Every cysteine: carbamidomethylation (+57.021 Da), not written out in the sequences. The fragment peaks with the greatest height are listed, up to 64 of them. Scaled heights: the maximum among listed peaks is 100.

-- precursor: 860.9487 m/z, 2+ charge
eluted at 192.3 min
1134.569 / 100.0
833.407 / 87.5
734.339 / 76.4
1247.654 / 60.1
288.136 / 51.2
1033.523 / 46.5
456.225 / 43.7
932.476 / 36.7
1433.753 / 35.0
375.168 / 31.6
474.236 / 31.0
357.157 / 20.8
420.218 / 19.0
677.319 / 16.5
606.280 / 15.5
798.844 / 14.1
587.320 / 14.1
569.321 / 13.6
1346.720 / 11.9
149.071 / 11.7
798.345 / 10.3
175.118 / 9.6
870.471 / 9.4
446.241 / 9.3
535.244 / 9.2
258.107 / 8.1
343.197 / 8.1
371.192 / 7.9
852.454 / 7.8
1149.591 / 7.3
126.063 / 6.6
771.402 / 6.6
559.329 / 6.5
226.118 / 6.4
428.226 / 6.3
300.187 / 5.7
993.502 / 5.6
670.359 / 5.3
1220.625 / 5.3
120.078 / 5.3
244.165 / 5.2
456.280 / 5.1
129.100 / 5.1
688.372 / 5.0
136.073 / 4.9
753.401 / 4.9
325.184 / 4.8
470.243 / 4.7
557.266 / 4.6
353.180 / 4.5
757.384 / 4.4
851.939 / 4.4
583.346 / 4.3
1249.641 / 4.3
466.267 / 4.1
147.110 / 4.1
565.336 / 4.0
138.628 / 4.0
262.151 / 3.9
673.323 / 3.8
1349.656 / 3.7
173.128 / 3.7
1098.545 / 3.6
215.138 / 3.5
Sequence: MK(+27.99)SVITTVVGAADSASR
Chance of being right: 0.85
Lower-ranked matches: (+27.99)-MKSVITTVVGAADSASR (0.05)
Monoisotopic mass: 1719.8825 Da
Backbone bonds with an ion: 14 of 16
Precursor neutral mass: 1719.883 Da
Identified fragments for the first candidate: 175.118 is y1 +R; 262.151 is y2 +S; 420.218 is y4 +SA; 535.244 is y5 +D; 606.280 is y6 +A; 677.319 is y7 +A; 734.339 is y8 +G; 833.407 is y9 +V; 932.476 is y10 +V; 1033.523 is y11 +T; 1134.569 is y12 +T; 1247.654 is y13 +I; 1346.720 is y14 +V; 1433.753 is y15 +S; 288.136 is b2 +MK(+27.99); 375.168 is b3 +S; 474.236 is b4 +V; 587.320 is b5 +I; 688.372 is b6 +T; 357.157 is b3-H2O; 456.225 is b4-H2O; 670.359 is b6-H2O; 771.402 is b7-H2O; 870.471 is b8-H2O; 446.241 is a4; 559.329 is a5; 851.939 is precursor-H2O++; 215.138 is internal IT; 258.107 is internal AAD; 325.184 is internal K(+27.99)SV-H2O; 343.197 is internal K(+27.99)SV; 456.280 is internal K(+27.99)SVI

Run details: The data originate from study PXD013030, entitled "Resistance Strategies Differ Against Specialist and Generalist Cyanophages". Digestion protease: trypsin. Instrument used: Q Exactive. Fragmentation used: HCD.